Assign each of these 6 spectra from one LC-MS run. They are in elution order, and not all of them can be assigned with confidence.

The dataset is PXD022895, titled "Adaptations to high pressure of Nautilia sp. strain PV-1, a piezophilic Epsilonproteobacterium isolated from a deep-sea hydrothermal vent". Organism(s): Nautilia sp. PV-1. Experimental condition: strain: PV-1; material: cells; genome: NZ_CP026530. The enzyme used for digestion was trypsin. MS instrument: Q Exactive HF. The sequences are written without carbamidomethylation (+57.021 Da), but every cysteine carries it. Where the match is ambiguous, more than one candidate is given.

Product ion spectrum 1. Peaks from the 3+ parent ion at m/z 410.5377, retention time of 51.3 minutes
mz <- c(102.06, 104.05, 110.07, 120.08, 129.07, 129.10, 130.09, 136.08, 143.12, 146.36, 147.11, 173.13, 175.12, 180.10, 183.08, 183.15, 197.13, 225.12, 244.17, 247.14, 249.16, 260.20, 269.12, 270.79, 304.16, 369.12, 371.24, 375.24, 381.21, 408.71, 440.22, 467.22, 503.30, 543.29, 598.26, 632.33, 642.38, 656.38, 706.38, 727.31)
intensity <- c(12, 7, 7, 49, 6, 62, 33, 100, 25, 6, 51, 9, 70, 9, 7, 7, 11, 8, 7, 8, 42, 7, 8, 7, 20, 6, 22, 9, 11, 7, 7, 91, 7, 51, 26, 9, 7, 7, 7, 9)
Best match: no reliable match

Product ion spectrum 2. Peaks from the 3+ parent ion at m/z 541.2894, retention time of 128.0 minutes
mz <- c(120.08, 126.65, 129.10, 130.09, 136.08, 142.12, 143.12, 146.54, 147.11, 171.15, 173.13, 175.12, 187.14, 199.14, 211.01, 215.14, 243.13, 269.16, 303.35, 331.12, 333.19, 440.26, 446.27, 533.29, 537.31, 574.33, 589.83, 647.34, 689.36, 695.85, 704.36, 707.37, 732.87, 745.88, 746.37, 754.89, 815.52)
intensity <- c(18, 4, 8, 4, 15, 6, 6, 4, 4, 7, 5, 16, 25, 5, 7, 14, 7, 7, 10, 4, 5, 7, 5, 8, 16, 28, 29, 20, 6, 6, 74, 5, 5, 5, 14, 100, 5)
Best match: ITNDIAIAVDQLGTR plus a sodium ion in place of a proton (+21.982 Da), site not determined
P(correct): 0.90
Could also be: none
Identified fragments:
mz,ion
175.12,y1 +R
333.19,y3 +GT
446.27,y4 +L
574.33,y5 +Q
533.29,y10++
589.83,y11++ +I
647.34,y12++ +D
704.36,y13++ +N
754.89,y14++ +T
215.14,b2 +IT
695.85,y13-NH3++
745.88,y14-H2O++
746.37,y14-NH3++
187.14,a2
331.12,internal-TND

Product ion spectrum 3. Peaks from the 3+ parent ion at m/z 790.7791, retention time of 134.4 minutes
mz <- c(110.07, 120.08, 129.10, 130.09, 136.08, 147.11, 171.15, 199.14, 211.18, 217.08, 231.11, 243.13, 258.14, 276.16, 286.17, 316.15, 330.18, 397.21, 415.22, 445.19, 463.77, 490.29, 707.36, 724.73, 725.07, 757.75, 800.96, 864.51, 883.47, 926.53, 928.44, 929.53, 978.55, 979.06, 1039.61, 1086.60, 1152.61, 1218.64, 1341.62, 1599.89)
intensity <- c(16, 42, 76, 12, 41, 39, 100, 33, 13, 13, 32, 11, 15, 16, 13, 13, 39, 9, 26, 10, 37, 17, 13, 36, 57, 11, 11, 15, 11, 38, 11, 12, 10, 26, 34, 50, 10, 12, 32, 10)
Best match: unknown

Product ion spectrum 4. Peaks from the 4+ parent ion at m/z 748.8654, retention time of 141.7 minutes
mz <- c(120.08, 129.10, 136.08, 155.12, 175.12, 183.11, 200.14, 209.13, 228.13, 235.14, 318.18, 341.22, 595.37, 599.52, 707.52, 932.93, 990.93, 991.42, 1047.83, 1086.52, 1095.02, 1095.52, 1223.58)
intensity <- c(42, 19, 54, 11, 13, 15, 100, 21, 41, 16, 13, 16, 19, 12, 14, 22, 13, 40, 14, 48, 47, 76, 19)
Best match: NILFGMQPNIESYVYHNDFN(deam)GIHLR
P(correct): 0.75
Could also be: NILFGMQPNIESYVYHN(deam)DFNGIHLR (confidence 0.15)
Identified fragments, taking the likeliest candidate:
mz,ion
175.12,y1 +R
595.37,y5
1086.52,y9
1223.58,y10 +H
932.93,y15++
1095.02,y18++ +PNI
228.13,b2 +NI
341.22,b3 +L
200.14,a2
318.18,internal-LFG
120.08,immonium F
136.08,immonium Y
1095.52,y18++ 13C

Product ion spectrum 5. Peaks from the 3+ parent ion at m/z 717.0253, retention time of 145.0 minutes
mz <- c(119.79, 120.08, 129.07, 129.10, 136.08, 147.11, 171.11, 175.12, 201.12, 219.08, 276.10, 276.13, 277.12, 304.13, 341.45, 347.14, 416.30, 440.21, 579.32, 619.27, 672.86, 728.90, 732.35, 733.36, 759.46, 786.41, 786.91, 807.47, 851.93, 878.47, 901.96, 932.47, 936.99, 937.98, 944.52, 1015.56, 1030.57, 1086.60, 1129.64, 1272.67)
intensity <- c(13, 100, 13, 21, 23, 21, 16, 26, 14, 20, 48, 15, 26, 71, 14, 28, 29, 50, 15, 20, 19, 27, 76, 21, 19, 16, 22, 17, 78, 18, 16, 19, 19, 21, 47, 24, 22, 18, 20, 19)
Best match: GAM(ox)AVMDIADAAAHYLDKIR isolated at M+1
P(correct): 0.99
Could also be: none
Identified fragments:
mz,ion
175.12,y1 +R
416.30,y3 +KI
807.47,y6 +YLD
944.52,y7 +H
1015.56,y8 +A
1086.60,y9 +A
579.32,y10++ +A
1272.67,y11 +D
728.90,y13++ +IA
786.41,y14++ +D
851.93,y15++ +M
936.99,y17++ +AV
129.07,b2 +GA
276.10,b3 +M(ox)
347.14,b4 +A
136.08,immonium Y
786.91,y14++ 13C

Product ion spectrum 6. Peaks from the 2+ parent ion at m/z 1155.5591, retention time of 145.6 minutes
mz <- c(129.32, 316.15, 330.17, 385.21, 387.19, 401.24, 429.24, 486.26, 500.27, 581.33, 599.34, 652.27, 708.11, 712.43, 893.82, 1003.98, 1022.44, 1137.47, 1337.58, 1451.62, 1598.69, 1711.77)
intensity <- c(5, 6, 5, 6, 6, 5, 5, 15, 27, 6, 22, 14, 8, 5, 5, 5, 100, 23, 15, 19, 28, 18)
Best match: unknown